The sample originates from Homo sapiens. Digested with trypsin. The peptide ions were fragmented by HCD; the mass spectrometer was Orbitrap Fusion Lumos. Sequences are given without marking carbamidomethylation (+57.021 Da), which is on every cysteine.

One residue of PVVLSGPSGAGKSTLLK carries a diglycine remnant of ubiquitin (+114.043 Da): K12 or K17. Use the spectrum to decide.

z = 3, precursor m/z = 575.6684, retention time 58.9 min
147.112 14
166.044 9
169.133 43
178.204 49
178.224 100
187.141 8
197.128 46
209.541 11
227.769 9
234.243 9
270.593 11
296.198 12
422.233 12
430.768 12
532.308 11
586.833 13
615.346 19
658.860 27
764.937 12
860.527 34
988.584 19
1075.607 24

Judged by y1 at 147.112 and y3²⁺ at 187.141, the fit is to K12 and not to K17. The modified site is K12, giving PVVLSGPSGAGK[GG]STLLK.

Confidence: 95%
Peak labels: 147.112 (y1) | 187.141 (y3²⁺) | 860.527 (y7) | 430.768 (y7²⁺) | 988.584 (y9) | 1075.607 (y10) | 586.833 (y11²⁺) | 615.346 (y12²⁺) | 658.860 (y13²⁺) | 764.937 (y15²⁺) | 197.128 (b2) | 296.198 (b3) | 169.133 (a2)